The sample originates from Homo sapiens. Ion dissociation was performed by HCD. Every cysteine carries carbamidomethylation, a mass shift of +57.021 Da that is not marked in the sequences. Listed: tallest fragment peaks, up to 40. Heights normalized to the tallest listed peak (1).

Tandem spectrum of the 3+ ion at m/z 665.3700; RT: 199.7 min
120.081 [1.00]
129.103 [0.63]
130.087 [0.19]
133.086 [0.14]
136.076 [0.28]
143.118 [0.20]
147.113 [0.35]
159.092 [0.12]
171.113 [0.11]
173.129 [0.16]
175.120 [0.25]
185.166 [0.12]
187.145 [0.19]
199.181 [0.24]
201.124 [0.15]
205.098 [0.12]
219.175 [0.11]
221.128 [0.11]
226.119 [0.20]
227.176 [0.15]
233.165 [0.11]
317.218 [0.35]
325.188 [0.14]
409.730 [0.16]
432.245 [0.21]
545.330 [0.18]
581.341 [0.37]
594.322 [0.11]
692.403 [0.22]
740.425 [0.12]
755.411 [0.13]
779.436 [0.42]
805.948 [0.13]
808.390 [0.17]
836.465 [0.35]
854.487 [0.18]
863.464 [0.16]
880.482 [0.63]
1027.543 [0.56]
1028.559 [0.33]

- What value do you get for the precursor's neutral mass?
  In daltons, 1993.088, from (m/z − 1.00728) × 3.

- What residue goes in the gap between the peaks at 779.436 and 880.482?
  The spacing of 101.046 matches threonine (T), whose residue mass is 101.048.

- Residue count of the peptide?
  Peptide length = 18 residues.

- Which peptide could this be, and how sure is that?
  (+43.01)-ALKPQVSSIFTSFLDGLK (high)

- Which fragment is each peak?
  120.081 (imm F) | 129.103 (y1-H2O) | 130.087 (y1-NH3) | 143.118 (internal GL-CO) | 147.113 (y1) | 171.113 (internal GL) | 173.129 (internal SI-CO) | 201.124 (internal SI) | 226.119 (internal PQ) | 317.218 (y3) | 325.188 (internal PQV) | 432.245 (y4) | 545.330 (y5) | 581.341 (b5) | 692.403 (y6) | 779.436 (y7) | 836.465 (b8-H2O) | 854.487 (b8) | 863.464 (y8-NH3) | 880.482 (y8) | 1027.543 (y9)

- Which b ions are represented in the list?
  b5 and b8.

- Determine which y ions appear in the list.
  y1, y3, y4, y5, y6, y7, y8 and y9.